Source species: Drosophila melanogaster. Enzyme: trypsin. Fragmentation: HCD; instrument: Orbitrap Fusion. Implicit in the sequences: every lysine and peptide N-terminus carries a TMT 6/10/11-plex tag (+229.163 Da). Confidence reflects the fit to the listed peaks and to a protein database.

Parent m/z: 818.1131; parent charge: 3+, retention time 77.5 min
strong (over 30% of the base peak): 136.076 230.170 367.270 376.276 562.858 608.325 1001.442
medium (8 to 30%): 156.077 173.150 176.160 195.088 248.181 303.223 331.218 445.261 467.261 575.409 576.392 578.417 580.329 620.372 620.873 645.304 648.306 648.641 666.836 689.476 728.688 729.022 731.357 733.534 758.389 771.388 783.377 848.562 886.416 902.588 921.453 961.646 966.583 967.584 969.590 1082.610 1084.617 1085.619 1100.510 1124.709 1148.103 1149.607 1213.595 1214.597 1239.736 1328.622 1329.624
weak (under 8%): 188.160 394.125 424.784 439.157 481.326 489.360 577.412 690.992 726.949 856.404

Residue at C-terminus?
Residue: lysine (K).

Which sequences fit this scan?
TNYYDDVIDYIDKK
Confidence in the match: 99%

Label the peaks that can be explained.
136.076  imm. Y
230.170  tag ion
303.223  a1+
331.218  b1+
367.270  y2++
376.276  y1+
394.125  YDD internal
424.784  y3++
445.261  b2+
481.326  y4++
562.858  y5++
580.329  a3+
608.325  b3+
620.372  y6++
620.873  y6++ 13C
733.534  y2+
771.388  b4+
848.562  y3+
886.416  b5+
961.646  y4+
1001.442  b6+
1100.510  b7+
1124.709  y5+
1213.595  b8+
1214.597  b8+ 13C
1239.736  y6+
1328.622  b9+
1329.624  b9+ 13C

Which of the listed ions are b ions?
b1, b2, b3, b4, b5, b6, b7, b8 and b9.

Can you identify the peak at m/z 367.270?
The ion at m/z 367.270 is y2++, corresponding to the last 2 residues (KK), charge 2+.

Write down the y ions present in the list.
y1, y2, y3, y4, y5 and y6.

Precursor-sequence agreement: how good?
m/z (calc) = 818.1120; error = +1.3 ppm.